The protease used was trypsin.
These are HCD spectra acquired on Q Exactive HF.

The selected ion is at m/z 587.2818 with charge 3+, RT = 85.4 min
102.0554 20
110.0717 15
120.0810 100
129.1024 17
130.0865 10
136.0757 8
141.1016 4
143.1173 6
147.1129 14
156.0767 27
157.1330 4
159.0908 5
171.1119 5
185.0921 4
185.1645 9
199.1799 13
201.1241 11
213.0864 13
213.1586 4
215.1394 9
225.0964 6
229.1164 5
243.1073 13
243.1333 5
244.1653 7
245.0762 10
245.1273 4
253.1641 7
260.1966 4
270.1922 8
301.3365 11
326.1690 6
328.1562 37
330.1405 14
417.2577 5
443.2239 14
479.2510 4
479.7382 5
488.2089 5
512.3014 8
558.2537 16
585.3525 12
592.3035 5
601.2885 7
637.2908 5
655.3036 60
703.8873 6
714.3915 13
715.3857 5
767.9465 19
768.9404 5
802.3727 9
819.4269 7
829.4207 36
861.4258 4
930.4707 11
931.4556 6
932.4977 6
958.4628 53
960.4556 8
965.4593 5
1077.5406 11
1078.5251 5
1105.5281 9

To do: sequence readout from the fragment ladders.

The precursor m/z of 587.2818 at charge 3+ translates to a neutral mass of 1758.824 Da.

y ions: C-terminus first, starting mass water plus a proton (19.018):
y1 156.0767: +137.0589 = H
y2 243.1073: +87.0306 = S
y3 330.1405: +87.0332 = S
y4 443.2239: +113.0834 = L/I
y5 558.2537: +115.0298 = D
y6 655.3036: +97.0499 = P
y7 802.3727: +147.0691 = F
Last y -> MH+ (whole peptide): 957.46 = residues not identified by this step

b series, N-terminal end first, starting from the mass of a proton (1.007):
b2 270.1922: +269.1849 = tentatively L/I + R, order unknown
b3 417.2577: +147.0655 = F
b5 585.3525: +168.0948 = tentatively A + P, order unknown
b6 714.3915: +129.0390 = E
b7 829.4207: +115.0292 = D
b8 958.4628: +129.0421 = E
b9 1105.5281: +147.0653 = F

That gives <gap 269.1849>F<gap 168.0948>EDEFPDLSSH; these steps do not settle the rest. I and L are not distinguished.

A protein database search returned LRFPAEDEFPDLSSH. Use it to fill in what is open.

269.1849 Da is LR, whose residues add up to 269.185.
168.0948 Da is PA, whose residues add up to 168.090.
The peptide's calculated mass is 1758.821 Da.

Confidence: 0.99
Peaks accounted for: 102.0554 (imm(E)); 110.0717 (imm(H)); 120.0810 (imm(F)); 156.0767 (y1); 185.0921 (internal PD-CO); 201.1241 (internal LS); 213.0864 (internal PD); 225.0964 (y2-H2O); 229.1164 (internal DL); 243.1073 (y2); 245.0762 (internal ED); 245.1273 (internal FP); 253.1641 (b2-NH3); 270.1922 (b2); 326.1690 (internal PDL); 328.1562 (y6++); 330.1405 (y3); 417.2577 (b3); 443.2239 (y4); 479.7382 (b8++); 558.2537 (y5); 585.3525 (b5); 637.2908 (y6-H2O); 655.3036 (y6); 714.3915 (b6); 802.3727 (y7); 829.4207 (b7); 930.4707 (a8); 958.4628 (b8); 1077.5406 (a9); 1105.5281 (b9)